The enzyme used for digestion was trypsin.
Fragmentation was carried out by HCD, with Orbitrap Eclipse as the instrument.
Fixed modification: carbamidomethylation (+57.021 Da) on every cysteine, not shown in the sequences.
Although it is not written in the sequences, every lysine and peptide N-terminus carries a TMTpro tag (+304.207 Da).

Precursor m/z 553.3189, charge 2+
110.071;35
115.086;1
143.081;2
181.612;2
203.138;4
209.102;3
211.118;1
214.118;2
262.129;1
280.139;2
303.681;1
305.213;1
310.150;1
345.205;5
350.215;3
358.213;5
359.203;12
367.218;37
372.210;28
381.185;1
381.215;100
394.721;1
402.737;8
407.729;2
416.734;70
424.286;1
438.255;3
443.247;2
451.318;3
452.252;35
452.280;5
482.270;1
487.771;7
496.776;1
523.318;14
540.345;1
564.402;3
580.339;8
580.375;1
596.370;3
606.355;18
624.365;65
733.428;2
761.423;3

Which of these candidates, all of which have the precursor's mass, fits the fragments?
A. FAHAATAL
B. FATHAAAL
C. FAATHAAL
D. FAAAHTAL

Candidate B.

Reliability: 99%
Interpreted peaks:
y2 +AL: 203.138
y5 +HAA: 482.270
b1 +F: 452.280
b2 +A: 523.318
b3 +T: 624.365
b4 +H: 761.423
b4++: 381.215
b5++ +A: 416.734
b6++ +A: 452.252
b7++ +A: 487.771
b3-H2O: 606.355
b4-H2O++: 372.210
b5-H2O++: 407.729
b6-H2O++: 443.247
a1: 424.286
a3: 596.370
a4: 733.428
int. AA-CO: 115.086
int. AA: 143.081
int. HA: 209.102
int. AAA: 214.118
int. HAA: 280.139
int. ATH: 310.150
int. ATHA: 381.185
Imm-H: 110.071
intact tag: 305.213